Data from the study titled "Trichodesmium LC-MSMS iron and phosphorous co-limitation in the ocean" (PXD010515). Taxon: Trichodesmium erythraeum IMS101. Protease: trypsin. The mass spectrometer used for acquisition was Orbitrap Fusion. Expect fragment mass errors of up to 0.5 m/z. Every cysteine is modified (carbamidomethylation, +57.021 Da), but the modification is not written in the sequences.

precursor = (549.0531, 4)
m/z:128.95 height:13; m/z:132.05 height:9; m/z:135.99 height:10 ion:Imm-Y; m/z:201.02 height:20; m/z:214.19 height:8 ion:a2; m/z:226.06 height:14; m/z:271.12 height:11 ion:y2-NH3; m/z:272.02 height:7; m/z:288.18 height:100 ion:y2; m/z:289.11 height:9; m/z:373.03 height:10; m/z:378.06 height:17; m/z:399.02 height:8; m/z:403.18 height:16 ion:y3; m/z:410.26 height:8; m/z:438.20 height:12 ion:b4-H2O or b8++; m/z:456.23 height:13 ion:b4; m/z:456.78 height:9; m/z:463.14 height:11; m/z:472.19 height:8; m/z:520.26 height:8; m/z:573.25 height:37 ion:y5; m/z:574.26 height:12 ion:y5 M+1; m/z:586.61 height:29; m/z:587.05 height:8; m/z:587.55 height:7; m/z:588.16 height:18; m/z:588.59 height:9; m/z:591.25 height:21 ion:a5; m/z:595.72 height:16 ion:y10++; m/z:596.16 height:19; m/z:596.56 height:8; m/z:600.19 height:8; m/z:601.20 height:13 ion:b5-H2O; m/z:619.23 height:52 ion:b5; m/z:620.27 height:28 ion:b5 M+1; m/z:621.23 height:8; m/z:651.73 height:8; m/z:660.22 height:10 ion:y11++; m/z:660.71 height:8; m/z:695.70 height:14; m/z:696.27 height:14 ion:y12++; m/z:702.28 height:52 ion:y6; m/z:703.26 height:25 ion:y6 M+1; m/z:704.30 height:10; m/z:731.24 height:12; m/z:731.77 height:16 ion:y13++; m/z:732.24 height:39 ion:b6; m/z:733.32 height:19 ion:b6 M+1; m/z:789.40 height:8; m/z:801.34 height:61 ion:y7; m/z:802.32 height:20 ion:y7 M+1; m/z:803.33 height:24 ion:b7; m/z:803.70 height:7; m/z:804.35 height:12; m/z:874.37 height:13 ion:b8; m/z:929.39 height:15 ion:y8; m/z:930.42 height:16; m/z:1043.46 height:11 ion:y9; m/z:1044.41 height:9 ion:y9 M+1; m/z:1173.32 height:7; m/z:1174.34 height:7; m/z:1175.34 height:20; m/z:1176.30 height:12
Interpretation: KIVDYLAAEFNKVEGIDLR
Certainty: 0.99
Mods: none | Calculated mass: 2192.1841 Da | Error: -0.4 ppm | Bonds covered: 13 of 18 | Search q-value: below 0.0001